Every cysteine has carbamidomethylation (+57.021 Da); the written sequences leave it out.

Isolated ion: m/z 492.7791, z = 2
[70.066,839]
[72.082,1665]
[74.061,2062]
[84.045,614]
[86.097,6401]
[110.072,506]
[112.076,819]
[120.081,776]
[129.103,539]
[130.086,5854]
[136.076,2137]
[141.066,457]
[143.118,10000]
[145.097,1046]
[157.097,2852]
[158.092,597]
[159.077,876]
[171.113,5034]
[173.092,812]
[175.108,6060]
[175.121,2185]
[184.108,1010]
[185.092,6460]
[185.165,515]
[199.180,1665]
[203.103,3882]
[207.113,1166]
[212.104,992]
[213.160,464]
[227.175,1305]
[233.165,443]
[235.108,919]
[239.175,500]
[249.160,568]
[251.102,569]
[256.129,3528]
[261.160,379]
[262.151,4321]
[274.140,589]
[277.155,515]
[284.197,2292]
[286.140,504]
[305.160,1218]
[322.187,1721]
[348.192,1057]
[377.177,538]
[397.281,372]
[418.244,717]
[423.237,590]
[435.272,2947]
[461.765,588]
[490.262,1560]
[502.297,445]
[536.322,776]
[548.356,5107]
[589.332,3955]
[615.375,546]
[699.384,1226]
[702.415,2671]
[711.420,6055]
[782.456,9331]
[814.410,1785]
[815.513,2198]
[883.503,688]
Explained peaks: y(1) at 175.121; y(2) at 322.187; y(3) at 435.272; y(4) at 548.356; y(5) at 711.420; y(6) at 782.456; y(7) at 883.503; b(2) at 203.103; b(3) at 274.140; y(1)-17 at 158.092; y(2)-17 at 305.160; y(3)-17 at 418.244; b(2)-18 at 185.092; b(3)-18 at 256.129; a(1) at 74.061; a(2) at 175.108; TA-28 internal at 145.097; TA internal at 173.092; LL-28 internal at 199.180; AY-28 internal at 207.113; LL internal at 227.175; LF-28 internal at 233.165; AY internal at 235.108; YL-28 internal at 249.160; LF internal at 261.160; YL internal at 277.155; AYL internal at 348.192; imm L/I at 86.097; imm F at 120.081; imm Y at 136.076
Leading candidate: TTAYLLFR - 0.99
Modifications: none | Elemental formula: C47H73N11O12 | Monoisotopic mass: 983.5440 Da | Precursor error: -0.4 ppm | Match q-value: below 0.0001 | Species: Frankia alni | Observed mass: 983.544 Da
Probable second peptide in the scan: AVLLVLDSR (2+), giving b(2) at 171.113; y(2) at 262.151; b(3) at 284.197; y(3) at 377.177; b(4) at 397.281; y(4) at 490.262; y(5) at 589.332; y(6) at 702.415

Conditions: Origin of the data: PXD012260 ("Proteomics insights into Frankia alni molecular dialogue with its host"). Sampled organism(s): Frankia alni ACN14a. Sample conditions: strain: ACN14a. The peptides result from digestion with trypsin. Mass spectrometer used: Q Exactive.